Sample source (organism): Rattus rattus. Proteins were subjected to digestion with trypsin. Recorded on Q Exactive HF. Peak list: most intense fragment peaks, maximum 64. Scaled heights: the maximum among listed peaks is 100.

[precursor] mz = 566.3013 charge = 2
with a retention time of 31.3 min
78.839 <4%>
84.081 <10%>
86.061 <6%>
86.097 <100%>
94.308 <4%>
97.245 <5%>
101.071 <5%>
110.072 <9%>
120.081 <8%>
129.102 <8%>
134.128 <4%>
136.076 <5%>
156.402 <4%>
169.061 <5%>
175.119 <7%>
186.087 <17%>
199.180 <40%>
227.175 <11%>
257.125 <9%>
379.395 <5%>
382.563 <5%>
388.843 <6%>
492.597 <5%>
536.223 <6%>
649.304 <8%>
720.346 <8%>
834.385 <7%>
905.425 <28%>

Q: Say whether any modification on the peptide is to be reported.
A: Yes; carbamidomethylation on C7.

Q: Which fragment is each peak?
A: 175.119 = y1 +R, 536.223 = y4 +C(cam)NS, 649.304 = y5 +L, 720.346 = y6 +A, 834.385 = y7 +N, 905.425 = y8 +A, 227.175 = b2 +LI, 199.180 = a2, 186.087 = AN internal, 257.125 = ANA internal, 86.097 = Imm-L/I

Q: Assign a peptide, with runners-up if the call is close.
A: LIANALC(cam)NSR, probability 99%

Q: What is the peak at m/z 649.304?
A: m/z 649.304 = y5; the last 5 residues (LCNSR), charge 1+.

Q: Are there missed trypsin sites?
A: The peptide contains none.